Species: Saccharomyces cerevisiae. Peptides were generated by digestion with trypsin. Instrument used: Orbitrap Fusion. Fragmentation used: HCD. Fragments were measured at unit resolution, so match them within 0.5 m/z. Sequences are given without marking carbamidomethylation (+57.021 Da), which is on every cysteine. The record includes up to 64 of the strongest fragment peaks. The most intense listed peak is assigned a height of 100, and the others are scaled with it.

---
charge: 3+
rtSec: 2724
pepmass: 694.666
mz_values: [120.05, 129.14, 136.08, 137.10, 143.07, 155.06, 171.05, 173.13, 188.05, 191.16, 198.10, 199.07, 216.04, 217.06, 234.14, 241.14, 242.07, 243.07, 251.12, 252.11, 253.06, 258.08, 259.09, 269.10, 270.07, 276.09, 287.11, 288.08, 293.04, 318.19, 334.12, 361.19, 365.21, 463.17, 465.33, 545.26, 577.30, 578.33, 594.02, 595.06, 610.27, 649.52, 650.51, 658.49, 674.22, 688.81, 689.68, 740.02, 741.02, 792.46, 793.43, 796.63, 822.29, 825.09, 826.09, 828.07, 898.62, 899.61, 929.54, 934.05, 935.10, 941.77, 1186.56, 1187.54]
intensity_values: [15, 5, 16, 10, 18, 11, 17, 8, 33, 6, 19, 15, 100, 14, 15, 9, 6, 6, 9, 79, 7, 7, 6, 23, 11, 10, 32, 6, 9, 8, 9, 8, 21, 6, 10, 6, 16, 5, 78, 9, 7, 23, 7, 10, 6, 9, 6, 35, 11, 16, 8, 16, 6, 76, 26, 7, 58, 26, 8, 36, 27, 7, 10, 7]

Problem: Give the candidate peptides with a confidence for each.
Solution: NTAFGLYEPCHGSAPDLPK[Label:13C(6)15N(2)]
Match probability: 99%

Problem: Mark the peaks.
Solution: 120.05 -> imm F, 136.08 -> imm Y, 155.06 -> y1, 188.05 -> a2, 198.10 -> b2-H2O, 216.04 -> b2, 234.14 -> y2-H2O, 252.11 -> y2, 269.10 -> b3-H2O, 287.11 -> b3, 365.21 -> y3, 465.33 -> y9 2+, 545.26 -> y10 2+, 577.30 -> y5, 578.33 -> y5 13C, 594.02 -> y11 2+, 649.52 -> y12-H2O 2+, 658.49 -> y12 2+, 674.22 -> b12 2+, 688.81 -> p-H2O 3+, 740.02 -> y13 2+, 792.46 -> y8, 793.43 -> y8 13C, 796.63 -> y14 2+, 825.09 -> y15 2+, 898.62 -> y16 2+, 929.54 -> y9, 934.05 -> y17 2+, 1186.56 -> y11, 1187.54 -> y11 13C